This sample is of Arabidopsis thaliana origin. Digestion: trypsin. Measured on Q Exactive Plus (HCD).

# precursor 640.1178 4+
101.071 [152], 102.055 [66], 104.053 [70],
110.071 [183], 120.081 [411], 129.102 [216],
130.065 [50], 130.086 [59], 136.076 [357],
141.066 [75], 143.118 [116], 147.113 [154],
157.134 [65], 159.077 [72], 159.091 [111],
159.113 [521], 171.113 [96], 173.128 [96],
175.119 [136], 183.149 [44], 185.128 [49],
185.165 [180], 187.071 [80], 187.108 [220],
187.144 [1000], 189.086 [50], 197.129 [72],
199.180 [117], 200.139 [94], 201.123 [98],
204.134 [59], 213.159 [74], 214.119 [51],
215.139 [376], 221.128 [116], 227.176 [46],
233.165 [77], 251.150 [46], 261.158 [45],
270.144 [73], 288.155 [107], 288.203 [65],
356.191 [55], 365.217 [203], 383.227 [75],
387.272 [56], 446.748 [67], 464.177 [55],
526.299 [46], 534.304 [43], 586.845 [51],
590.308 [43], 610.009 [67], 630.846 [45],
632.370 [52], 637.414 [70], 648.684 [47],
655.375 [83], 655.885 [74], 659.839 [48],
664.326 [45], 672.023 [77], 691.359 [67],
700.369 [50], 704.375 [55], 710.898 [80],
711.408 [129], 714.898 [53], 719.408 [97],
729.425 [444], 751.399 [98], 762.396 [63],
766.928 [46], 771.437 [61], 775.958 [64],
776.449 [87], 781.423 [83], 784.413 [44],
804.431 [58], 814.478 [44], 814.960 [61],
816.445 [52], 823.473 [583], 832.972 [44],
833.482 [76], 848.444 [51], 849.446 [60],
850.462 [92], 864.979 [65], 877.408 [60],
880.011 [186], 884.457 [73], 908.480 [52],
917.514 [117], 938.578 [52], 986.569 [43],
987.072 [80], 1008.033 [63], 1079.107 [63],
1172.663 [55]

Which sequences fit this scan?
{"SVTIANGGVLPNIHQTLLPSK[+114.0429]VGK": "firm"}

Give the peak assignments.
* 101.071 = immonium Q
* 110.071 = immonium H
* 129.102 = y(1)-H2O
* 130.086 = y(1)-NH3
* 147.113 = y(1)
* 159.113 = a(2)
* 187.108 = b(2)
* 204.134 = y(2)
* 214.119 = internal-GGV
* 270.144 = b(3)-H2O
* 288.155 = b(3)
* 356.191 = internal-IANG
* 365.217 = y(6)++
* 383.227 = b(4)-H2O
* 526.299 = internal-PSK[+114.0429]V
* 590.308 = internal-PNIHQ
* 632.370 = y(5)
* 700.369 = b(8)
* 711.408 = y(6)-H2O
* 729.425 = y(6)
* 751.399 = b(15)++
* 781.423 = b(9)-H2O
* 814.478 = y(14)-H2O++
* 814.960 = y(14)-NH3++
* 823.473 = y(14)++
* 880.011 = y(15)++
* 938.578 = y(8)-NH3
* 986.569 = y(18)++
* 987.072 = y(18)++ M+1
* 1079.107 = y(20)++

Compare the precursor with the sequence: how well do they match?
Theoretical m/z = 640.1170, thus error = +1.3 ppm.

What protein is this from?
Probable histone H2AXa (At1g08880, O04848), residues 107 to 130; it is shared, with other genes numbering 1.